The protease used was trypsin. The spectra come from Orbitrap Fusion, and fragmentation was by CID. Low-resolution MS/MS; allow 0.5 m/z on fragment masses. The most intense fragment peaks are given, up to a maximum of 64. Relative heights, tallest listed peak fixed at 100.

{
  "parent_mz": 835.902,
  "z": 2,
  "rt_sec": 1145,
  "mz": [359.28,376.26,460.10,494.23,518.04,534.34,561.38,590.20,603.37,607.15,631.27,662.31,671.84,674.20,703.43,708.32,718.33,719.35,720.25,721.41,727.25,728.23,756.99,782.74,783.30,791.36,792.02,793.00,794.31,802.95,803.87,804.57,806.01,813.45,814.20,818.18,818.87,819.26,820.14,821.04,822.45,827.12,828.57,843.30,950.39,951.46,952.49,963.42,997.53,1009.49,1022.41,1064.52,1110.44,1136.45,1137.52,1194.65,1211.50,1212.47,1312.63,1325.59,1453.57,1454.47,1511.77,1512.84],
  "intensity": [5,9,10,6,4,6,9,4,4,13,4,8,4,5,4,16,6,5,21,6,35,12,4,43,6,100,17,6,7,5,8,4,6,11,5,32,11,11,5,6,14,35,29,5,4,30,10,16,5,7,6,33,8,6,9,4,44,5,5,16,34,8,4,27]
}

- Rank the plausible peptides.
  [TMT6plex]-ETTFNELM[Oxidation]NQQA, 99%

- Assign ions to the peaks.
  1211.50	y10
827.12	parent-H2O²⁺
1453.57	b10
1064.52	b7
951.46	b6
720.25	y6
708.32	b4
963.42	y8
1325.59	b9
822.45	b5
607.15	y5
460.10	y4 or b2
952.49	b6 iso1
561.38	b3
1110.44	y9
1454.47	b10 iso1
794.31	a5
721.41	y6 iso1
1212.47	y10 iso1
359.28	b1
1312.63	y11
590.20	y5-NH3

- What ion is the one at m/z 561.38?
  The m/z 561.38 peak is b3, meaning the first 3 residues (ETT), charge 1+.

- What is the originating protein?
  Trigger factor (tig, P0A851), residues 421 to 432.